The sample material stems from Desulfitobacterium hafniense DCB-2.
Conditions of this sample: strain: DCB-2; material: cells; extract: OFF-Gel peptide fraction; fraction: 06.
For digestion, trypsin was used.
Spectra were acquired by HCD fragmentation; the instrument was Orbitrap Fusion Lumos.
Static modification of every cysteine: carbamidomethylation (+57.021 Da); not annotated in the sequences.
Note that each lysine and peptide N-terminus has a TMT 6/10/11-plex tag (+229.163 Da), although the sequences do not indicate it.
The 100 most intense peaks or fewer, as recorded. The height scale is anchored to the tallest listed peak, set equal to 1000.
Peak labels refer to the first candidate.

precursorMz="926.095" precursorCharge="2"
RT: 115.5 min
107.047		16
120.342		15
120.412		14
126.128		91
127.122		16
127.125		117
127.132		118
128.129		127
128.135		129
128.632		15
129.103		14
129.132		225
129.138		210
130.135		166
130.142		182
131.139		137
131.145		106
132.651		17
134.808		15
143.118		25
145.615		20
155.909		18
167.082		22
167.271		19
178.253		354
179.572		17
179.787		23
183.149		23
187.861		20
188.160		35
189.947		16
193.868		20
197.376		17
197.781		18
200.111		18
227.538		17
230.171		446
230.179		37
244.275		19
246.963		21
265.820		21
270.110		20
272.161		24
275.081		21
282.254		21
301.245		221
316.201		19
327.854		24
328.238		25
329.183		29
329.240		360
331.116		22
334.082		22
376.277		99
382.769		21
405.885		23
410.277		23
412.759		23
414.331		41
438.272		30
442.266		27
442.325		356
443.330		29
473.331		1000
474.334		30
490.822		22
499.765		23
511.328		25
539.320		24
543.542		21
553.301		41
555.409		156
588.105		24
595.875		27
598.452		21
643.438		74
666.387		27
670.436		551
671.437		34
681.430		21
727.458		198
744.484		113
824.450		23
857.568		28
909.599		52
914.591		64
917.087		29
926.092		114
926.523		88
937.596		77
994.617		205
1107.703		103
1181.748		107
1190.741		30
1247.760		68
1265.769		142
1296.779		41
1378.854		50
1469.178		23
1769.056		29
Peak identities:
- y1, 376.28
- y2, 473.33
- y4, 643.44
- y5, 744.48
- y6, 857.57
- y7, 914.59
- y10, 1181.75
- y11, 1296.78
- b1, 329.24
- b2, 442.33
- b3, 555.41
- b4, 670.44
- b5, 727.46
- b7, 937.60
- b8, 994.62
- b9, 1107.70
- b11, 1265.77
- b12, 1378.85
- b10-H2O, 1190.74
- b11-H2O, 1247.76
- a1, 301.25
- a2, 414.33
- a7, 909.60
- parent-H2O++, 917.09
- parent++, 926.09
- DGP internal, 270.11
- GIT internal, 272.16
- GITG internal, 329.18
- PLGITG internal, 539.32
- tag ion, 230.17
- tag reporter, 126.13
- tag reporter, 127.12
- tag reporter, 127.13
- tag reporter, 127.13
- tag reporter, 128.13
- tag reporter, 128.14
- tag reporter, 129.13
- tag reporter, 129.14
- tag reporter, 130.14
- tag reporter, 130.14
- tag reporter, 131.14
- tag reporter, 131.15
- b2 M+1, 443.33
- y2 M+1, 474.33
- b4 M+1, 671.44
What it could be:
#1 VIIDGPLGITGIPK, probability 0.99
PTMs: only the fixed ones
Molecular formula: C81[13C]8H153N17[15N]2O22
Theoretical neutral mass: 1850.1647 Da
Matched intensity: 80%
Bond coverage: 12 of 13
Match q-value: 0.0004
Protein: Inner-membrane translocator (Dhaf_4924, B8G0I2)
Residues: 174-187
Order not fixed by the main ion series: P6-L7